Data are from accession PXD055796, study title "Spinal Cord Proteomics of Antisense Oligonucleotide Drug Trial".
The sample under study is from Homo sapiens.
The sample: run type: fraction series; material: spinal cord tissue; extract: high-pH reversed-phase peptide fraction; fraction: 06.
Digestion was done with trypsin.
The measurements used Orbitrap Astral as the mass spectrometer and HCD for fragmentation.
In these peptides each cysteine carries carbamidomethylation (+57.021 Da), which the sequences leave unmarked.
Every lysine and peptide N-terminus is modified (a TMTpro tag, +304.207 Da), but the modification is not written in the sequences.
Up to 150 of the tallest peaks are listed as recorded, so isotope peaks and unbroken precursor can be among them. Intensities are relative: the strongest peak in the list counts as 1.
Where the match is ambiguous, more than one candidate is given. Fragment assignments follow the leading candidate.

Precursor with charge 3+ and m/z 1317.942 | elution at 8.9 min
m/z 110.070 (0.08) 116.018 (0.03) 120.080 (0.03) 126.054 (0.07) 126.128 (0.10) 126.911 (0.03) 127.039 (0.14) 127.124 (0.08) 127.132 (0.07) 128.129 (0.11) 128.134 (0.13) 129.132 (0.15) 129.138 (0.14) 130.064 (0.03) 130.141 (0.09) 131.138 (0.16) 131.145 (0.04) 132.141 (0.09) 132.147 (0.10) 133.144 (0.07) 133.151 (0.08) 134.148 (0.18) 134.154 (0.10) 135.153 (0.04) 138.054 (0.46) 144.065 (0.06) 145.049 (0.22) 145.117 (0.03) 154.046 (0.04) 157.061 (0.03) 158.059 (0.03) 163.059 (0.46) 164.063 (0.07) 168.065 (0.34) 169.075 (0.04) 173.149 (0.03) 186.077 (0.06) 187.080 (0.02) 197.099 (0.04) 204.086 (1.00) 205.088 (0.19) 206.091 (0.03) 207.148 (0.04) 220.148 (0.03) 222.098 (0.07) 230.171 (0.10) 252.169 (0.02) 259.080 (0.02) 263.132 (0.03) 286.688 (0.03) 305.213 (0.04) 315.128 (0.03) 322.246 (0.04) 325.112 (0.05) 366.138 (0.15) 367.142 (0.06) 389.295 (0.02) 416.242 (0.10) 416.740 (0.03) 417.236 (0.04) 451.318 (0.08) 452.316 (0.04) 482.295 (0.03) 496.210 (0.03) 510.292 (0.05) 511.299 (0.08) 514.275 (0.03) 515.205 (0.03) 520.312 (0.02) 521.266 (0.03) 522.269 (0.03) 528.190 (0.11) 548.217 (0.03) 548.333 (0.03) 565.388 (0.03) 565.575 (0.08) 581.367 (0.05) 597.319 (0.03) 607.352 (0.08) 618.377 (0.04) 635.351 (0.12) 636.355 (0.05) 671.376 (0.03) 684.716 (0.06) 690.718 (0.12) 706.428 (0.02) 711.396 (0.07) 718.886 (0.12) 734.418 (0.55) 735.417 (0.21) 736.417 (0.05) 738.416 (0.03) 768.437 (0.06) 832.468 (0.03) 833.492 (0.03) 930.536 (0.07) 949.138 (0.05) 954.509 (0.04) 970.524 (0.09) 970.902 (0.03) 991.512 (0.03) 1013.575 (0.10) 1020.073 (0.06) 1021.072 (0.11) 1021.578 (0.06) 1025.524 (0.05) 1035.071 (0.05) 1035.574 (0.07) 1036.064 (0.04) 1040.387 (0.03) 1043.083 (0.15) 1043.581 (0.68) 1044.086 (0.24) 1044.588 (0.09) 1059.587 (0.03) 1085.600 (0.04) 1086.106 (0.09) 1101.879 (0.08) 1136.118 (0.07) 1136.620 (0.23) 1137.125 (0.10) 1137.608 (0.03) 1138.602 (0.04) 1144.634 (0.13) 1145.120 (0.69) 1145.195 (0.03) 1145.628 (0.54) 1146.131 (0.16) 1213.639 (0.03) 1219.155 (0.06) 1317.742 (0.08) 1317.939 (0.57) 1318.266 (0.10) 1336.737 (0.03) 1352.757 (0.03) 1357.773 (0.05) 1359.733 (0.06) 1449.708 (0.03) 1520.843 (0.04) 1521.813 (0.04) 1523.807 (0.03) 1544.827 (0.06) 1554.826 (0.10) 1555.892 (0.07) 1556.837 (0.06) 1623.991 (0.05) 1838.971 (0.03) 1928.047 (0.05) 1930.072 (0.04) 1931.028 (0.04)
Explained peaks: 451.318 = y1 +K | 635.351 = b3 +CGL | 734.418 = b4 +V | 930.536 = b6 +PV | 548.333 = y2-NH3 | 711.396 = y3-NH3 | 1025.524 = y6-NH3 | 1137.608 = y7-H2O | 1138.602 = y7-NH3 | 607.352 = a3 | 138.054 = HexNAc fragment oxonium | 144.065 = HexNAc fragment oxonium | 168.065 = HexNAc-2H2O oxonium | 186.077 = HexNAc-H2O oxonium | 204.086 = HexNAc oxonium | 366.138 = HexHexNAc oxonium | 528.190 = Hex2HexNAc oxonium | 1043.083 = Y0^2+ | 1144.634 = Y1^2+ | 315.128 = int AEN | 510.292 = int PVLAE | 305.213 = whole tag | 126.128 = tag reporter | 127.124 = tag reporter | 127.132 = tag reporter | 128.129 = tag reporter | 128.134 = tag reporter | 129.132 = tag reporter | 129.138 = tag reporter | 130.141 = tag reporter | 131.138 = tag reporter | 131.145 = tag reporter | 132.141 = tag reporter | 132.147 = tag reporter | 133.144 = tag reporter | 133.151 = tag reporter | 134.148 = tag reporter | 134.154 = tag reporter | 135.153 = tag reporter | 205.088 = HexNAc oxonium isotope | 206.091 = HexNAc oxonium 2nd isotope | 367.142 = HexHexNAc oxonium isotope | 511.299 = int PVLAE isotope | 636.355 = b3 isotope | 735.417 = b4 isotope | 736.417 = b4 2nd isotope | 1043.581 = Y0^2+ isotope | 1044.086 = Y0^2+ 2nd isotope | 1044.588 = Y0^2+ 3rd isotope
Best match: CGLVPVLAENYN(HexNAc2Hex9)K picked at isotope +2
Confidence in the match: highly likely
PTMs: an N-glycan of composition HexNAc2Hex9 on N12
Molecular formula: C151[13C]14H271N21[15N]4O81S
Calculated monoisotopic mass: 3948.7927 Da
Taxon: Homo sapiens
Precursor neutral mass: 3950.804 Da (M+2 peak)